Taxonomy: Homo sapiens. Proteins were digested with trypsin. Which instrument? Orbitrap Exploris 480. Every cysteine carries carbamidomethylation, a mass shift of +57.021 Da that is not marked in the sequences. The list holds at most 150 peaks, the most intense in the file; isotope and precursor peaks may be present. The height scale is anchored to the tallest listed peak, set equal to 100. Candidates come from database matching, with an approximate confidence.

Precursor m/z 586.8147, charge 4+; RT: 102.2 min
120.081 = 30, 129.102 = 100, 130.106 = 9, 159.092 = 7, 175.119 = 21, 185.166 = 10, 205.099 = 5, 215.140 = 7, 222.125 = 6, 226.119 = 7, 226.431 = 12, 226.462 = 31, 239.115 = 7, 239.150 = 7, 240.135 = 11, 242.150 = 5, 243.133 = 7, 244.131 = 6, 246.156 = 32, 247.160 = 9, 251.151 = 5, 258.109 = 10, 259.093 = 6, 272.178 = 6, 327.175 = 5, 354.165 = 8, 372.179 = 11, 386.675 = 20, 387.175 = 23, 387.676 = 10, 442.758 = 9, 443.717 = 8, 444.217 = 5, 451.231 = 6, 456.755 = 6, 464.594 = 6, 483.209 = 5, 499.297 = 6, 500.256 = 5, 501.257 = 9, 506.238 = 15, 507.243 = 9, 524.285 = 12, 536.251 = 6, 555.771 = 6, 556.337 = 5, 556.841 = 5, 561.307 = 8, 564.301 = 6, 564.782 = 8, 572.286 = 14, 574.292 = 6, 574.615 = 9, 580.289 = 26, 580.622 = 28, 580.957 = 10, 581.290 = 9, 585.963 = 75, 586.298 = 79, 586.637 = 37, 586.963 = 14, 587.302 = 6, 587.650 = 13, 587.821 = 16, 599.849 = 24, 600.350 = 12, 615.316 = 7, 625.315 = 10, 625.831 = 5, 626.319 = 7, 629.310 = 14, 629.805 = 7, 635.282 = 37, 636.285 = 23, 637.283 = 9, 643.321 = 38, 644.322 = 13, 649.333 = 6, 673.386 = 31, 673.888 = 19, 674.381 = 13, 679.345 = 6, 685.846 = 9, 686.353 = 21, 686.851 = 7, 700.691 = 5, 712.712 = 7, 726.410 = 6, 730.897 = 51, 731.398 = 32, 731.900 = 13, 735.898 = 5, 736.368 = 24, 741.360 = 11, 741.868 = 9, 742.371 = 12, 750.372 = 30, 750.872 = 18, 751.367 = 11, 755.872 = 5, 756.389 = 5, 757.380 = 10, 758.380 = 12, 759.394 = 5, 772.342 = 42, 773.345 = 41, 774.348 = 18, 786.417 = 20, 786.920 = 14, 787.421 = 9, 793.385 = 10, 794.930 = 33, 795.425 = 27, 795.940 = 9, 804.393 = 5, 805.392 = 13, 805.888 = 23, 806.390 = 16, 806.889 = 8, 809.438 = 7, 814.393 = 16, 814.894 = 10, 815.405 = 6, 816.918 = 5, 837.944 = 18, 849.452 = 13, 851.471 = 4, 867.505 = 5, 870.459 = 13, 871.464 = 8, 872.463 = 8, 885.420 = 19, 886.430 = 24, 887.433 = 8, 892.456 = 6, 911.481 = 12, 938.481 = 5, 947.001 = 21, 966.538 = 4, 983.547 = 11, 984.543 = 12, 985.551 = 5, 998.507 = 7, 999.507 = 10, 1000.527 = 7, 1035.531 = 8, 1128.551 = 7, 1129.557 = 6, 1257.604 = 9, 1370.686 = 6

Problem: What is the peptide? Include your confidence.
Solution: HTVYAALQDFSQVTLREPLR (0.99)

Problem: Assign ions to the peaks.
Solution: F immonium 120.081 | y1 175.119 | b2 239.115 | b9²⁺ 500.256 | b4 501.257 | y9²⁺ 556.337 | y9²⁺ iso1 556.841 | b10-H2O²⁺ 564.782 | b5 572.286 | y10²⁺ 599.849 | y10²⁺ iso1 600.350 | b6-H2O 625.315 | b6-H2O iso1 626.319 | b6 643.321 | b6 iso1 644.322 | y11²⁺ 673.386 | y11²⁺ iso1 673.888 | b18³⁺ 686.353 | y12²⁺ 730.897 | y12²⁺ iso1 731.398 | y12²⁺ iso2 731.900 | y13-NH3²⁺ 786.417 | y13-NH3²⁺ iso1 786.920 | y13-NH3²⁺ iso2 787.421 | y13²⁺ 794.930 | y13²⁺ iso1 795.425 | b15²⁺ 837.944 | y14²⁺ 851.471 | y7-NH3 867.505 | b9 999.507 | b10-H2O 1128.551 | b10-H2O iso1 1129.557
Probably mixed in: KQELEEILHEMEAR [z=3] - y2 246.156 | y4 506.238 | y5 635.282 | b6 757.380 | y6 772.342 | b7 870.459 | b8 983.547 | y8 998.507